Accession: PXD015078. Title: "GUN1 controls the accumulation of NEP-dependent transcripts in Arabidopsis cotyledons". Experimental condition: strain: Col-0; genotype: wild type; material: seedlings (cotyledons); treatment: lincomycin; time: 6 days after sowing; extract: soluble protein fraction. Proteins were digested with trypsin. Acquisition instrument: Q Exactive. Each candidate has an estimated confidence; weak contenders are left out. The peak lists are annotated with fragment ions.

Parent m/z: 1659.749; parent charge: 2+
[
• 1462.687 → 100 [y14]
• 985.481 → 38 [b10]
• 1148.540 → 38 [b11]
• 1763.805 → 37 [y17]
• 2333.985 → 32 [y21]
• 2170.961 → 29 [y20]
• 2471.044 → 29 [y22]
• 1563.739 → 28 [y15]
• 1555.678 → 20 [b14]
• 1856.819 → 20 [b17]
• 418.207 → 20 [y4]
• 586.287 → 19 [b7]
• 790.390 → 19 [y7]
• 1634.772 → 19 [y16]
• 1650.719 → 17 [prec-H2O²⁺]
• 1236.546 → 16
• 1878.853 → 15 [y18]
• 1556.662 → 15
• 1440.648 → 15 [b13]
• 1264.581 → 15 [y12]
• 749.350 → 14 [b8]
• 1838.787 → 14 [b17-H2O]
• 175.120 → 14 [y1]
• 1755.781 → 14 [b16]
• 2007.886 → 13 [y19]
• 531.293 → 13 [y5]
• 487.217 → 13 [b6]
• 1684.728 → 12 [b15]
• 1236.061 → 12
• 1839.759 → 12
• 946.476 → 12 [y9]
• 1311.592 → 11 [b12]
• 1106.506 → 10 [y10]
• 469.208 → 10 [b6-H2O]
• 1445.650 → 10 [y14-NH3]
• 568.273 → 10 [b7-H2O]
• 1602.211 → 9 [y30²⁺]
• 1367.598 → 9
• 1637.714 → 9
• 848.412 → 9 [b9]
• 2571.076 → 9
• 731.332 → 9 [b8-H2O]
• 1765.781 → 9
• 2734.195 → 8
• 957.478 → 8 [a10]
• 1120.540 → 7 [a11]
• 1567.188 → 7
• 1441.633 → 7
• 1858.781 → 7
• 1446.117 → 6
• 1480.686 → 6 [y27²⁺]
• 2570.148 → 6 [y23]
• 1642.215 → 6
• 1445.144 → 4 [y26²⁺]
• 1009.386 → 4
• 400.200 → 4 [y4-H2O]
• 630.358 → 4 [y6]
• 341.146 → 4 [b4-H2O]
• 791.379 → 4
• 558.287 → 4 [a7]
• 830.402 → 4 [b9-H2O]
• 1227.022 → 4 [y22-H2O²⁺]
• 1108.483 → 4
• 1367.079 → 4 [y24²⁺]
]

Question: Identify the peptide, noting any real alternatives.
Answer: DATAAGVYVHYYEDEATPTGTC[Carbamidomethyl]GVC[Carbamidomethyl]VLGGER
Reliability: 0.99

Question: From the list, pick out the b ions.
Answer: b6, b7, b8, b9, b10, b11, b12, b13, b14, b15, b16 and b17.

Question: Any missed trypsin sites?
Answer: It has none.

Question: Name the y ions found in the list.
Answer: y1, y4, y5, y6, y7, y9, y10, y12, y14, y15, y16, y17, y18, y19, y20, y21, y22, y23, y24, y26, y27 and y30.

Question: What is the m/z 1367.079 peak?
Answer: Identity of m/z 1367.079: y24²⁺ - the last 24 residues (YVHYYEDEATPTGTCGVCVLGGER), charge 2+.